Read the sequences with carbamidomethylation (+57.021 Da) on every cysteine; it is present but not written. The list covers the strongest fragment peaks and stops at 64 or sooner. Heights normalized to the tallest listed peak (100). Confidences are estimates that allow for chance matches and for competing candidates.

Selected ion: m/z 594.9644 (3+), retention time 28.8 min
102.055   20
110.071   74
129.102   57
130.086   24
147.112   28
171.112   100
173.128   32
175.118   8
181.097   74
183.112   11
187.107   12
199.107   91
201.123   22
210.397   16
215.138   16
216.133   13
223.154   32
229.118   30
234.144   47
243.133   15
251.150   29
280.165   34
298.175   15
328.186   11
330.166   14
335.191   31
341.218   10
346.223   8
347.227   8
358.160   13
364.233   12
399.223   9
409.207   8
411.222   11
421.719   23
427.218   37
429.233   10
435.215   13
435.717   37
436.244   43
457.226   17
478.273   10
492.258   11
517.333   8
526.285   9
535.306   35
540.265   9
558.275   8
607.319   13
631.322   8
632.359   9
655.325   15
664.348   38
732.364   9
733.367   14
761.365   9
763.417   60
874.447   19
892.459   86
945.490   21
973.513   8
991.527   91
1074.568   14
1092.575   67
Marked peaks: 102.055 immonium E; 110.071 immonium H; 129.102 y1-H2O; 130.086 y1-NH3; 147.112 y1; 216.133 y2-H2O; 223.154 a2; 234.144 y2; 251.150 b2; 346.223 b3-H2O; 347.227 y3; 364.233 b3; 478.273 b4; 517.333 y5; 607.319 b5; 632.359 y6
Likeliest peptide: HLINEADDDKDGLLSK (0.99)
PTMs: none; Share of listed intensity explained: 23%; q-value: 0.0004; Order taken from the database: H1-L2, A6-K10, G12-L13

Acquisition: Origin (species): Actinia fragacea. Sample conditions: extract: SDT buffer protein extract, trypsin digest. Cleaved with trypsin. Measured on Q Exactive HF (HCD).